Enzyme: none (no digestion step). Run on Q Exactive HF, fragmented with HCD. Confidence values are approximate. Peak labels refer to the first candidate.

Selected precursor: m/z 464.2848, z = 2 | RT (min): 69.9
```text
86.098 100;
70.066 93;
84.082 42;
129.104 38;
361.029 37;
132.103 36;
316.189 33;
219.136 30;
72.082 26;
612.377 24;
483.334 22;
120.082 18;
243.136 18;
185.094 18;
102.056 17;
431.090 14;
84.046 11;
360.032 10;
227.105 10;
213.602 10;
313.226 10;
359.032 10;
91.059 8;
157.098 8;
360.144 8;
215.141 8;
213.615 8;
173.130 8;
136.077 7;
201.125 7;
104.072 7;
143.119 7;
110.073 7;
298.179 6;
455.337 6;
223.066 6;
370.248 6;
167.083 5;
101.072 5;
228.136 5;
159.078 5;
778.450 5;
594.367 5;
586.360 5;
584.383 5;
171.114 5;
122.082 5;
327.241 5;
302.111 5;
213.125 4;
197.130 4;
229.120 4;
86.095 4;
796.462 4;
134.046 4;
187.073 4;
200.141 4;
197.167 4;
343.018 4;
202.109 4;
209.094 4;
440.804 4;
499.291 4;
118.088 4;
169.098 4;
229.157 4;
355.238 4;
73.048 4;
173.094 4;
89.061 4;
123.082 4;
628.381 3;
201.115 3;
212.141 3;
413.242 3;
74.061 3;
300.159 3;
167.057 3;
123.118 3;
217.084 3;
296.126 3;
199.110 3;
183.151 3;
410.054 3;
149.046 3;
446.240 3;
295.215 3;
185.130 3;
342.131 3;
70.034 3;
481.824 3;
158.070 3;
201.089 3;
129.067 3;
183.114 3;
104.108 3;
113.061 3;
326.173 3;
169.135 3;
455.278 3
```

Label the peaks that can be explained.
y_1 +L = 132.103, y_2 +S = 219.136, y_3 +P = 316.189, b_2 +KA = 200.141, b_3 +I = 313.226, b_4 +G = 370.248, b_5 +I = 483.334, b_6 +E = 612.377, b_8 +PS = 796.462, y_2-H2O = 201.125, y_3-H2O = 298.179, b_2-NH3 = 183.114, b_3-H2O = 295.215, b_6-H2O = 594.367, b_8-H2O = 778.450, a_5 = 455.337, a_6 = 584.383, precursor-H2O 2+ = 455.278, internal IG-CO = 143.119, internal PS-CO = 157.098, internal PS-H2O = 167.083, internal IG = 171.114, internal PS = 185.094, internal AI = 185.130, internal EP-CO = 199.110, internal EP-H2O = 209.094, internal IE-CO = 215.141, internal EP = 227.105, internal IE = 243.136, internal GIE = 300.159, internal AIGI = 355.238, internal IGIE = 413.242, imm(P) = 70.066, imm(E-H2O) = 84.046, imm(K-NH3) = 84.082, imm(L/I) = 86.098, imm(E) = 102.056

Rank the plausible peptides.
KAIGIEPSL
Match probability: 99%